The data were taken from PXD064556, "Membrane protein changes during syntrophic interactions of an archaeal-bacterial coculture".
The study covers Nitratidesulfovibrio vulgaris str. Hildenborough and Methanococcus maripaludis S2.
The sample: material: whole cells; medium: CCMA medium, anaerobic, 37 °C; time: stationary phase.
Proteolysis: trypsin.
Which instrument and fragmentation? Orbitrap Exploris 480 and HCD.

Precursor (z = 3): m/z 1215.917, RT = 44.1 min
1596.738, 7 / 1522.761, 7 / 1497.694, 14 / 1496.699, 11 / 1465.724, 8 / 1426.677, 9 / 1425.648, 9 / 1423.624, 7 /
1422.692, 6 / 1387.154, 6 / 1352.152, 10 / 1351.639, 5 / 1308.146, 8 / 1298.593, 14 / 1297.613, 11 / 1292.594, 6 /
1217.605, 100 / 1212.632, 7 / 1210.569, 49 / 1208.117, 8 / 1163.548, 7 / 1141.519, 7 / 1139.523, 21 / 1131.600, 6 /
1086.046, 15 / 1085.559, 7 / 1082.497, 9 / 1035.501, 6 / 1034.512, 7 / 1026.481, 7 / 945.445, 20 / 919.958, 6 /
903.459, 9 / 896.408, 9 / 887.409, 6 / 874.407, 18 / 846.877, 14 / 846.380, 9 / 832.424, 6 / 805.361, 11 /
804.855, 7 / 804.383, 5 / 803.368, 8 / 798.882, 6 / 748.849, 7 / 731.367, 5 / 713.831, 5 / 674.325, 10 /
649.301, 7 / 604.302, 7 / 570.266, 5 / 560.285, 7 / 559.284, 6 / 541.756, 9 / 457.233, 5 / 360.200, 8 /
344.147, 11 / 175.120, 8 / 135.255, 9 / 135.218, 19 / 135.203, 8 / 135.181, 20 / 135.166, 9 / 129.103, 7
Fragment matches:
175.120 → y1 +R
360.200 → y3 +NA
560.285 → y5 +AE
674.325 → y6 +N
803.368 → y7 +E
874.407 → y8 +A
945.445 → y9 +A
1082.497 → y10 +H
541.756 → y10++
1139.523 → y11 +G
570.266 → y11++
1210.569 → y12 +A
1297.613 → y13 +S
649.301 → y13++
1425.648 → y14 +Q
1496.699 → y15 +A
748.849 → y15++
559.284 → b5
731.367 → b7 +TA
832.424 → b8 +T
903.459 → b9 +A
1034.512 → b10 +M
1163.548 → b11 +E
1292.594 → b12 +Q(+0.98)
1423.624 → b13 +M
804.855 → b15++ +NA
846.380 → b16-H2O++
846.877 → b16-NH3++
896.408 → b17-NH3++
805.361 → b15++ 13C
1497.694 → y15 13C
Candidate: ARTTETATAMEQ(+0.98)MNATVLEVAQSAGHAAENAENAR
ID confidence: 80%
Runners-up: ARTTETATAMEQMNATVLEVAQSAGHAAENAENAR via the M+1 peak (prob. 15%)
A deamidated peptide is hard to tell from a heavier isotope of the unmodified one.